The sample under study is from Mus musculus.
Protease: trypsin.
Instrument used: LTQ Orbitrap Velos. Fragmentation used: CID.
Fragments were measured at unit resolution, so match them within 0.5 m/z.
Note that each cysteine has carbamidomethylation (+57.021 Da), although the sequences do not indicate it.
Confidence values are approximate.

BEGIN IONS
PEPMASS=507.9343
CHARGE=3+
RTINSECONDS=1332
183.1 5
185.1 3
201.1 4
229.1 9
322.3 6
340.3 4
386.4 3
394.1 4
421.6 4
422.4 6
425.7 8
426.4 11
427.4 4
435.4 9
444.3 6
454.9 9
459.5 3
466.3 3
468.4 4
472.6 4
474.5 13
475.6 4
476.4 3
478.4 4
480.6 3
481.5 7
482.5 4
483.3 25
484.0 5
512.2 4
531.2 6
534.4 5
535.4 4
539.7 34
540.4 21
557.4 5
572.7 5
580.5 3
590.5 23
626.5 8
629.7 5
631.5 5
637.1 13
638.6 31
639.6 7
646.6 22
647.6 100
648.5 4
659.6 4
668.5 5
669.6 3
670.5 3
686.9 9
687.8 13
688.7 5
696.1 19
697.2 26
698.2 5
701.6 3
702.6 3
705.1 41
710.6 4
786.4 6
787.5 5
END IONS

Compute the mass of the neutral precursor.
(m/z − 1.00728) × 3 = 1520.781 Da.

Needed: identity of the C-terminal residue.
It is arginine (R).

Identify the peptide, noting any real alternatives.
LDNTLGGTSEVIHR(+10.01) (prob. 0.99)

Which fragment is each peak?
* 185.1 = y1
* 322.3 = y2
* 435.4 = y3
* 534.4 = y4
* 454.9 = y8++
* 483.3 = y9++
* 539.7 = y10++
* 590.5 = y11++
* 647.6 = y12++
* 705.1 = y13++
* 229.1 = b2
* 444.3 = b4
* 557.4 = b5
* 646.6 = y5-NH3
* 474.5 = y9-H2O++
* 638.6 = y12-H2O++
* 696.1 = y13-H2O++
* 426.4 = y7++ or b4-H2O

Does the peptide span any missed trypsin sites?
Count: 0.

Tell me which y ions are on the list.
y1, y2, y3, y4, y8, y9, y10, y11, y12 and y13.

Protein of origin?
Paired amphipathic helix protein Sin3a (Sin3a, Q60520), residues 654 to 667.